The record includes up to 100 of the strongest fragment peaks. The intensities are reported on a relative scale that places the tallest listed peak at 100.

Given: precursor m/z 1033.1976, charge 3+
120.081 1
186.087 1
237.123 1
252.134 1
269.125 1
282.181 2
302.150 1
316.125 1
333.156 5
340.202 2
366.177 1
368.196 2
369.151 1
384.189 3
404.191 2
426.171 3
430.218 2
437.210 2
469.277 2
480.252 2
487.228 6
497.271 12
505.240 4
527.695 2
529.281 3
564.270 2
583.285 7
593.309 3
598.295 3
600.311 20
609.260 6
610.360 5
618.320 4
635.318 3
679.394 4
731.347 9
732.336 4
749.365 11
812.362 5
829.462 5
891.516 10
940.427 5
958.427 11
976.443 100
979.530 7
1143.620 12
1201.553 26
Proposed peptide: NAFATLMPLALPATNILSGPGAPGGGVGGGSGGAF
Certainty: 90%
Competing matches: nothing close
Modifications: none
Chemical formula: C138H217N37O42S
Monoisotopic mass: 3096.5703 Da
Intensity explained: 75%
Bond coverage: 11 of 34
Protein match: Clathrin heavy chain (PPAR00522_LOCUS12783, A0A7S0V4E8)
Residues: 1645-1679
Precursor neutral mass: 3096.571 Da
Fragment annotation: 237.123: y2, 609.260: y8, 976.443: y13, 1201.553: y16, 186.087: b2, 333.156: b3, 404.191: b4, 505.240: b5, 618.320: b6, 749.365: b7, 1143.620: b11, 958.427: y13-18, 316.125: b3-17, 487.228: b5-18, 600.311: b6-18, 731.347: b7-18, 732.336: b7-17, 269.125: internal PGGG, 282.181: internal PLA, 384.189: internal PATN, 437.210: internal PGAPGG, 497.271: internal PATNI, 120.081: imm(F)

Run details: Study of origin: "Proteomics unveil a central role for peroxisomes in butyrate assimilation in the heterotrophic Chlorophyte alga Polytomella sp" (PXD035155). In terms of species, the sample is from Polytomella sp. SAG 198.80. Conditions of this sample: strain: SAG 198.80; material: cells; medium: HBP medium with butyrate (1 gC/L); time: exponential growth phase. Digestion protease: trypsin. Data were collected on Q Exactive HF.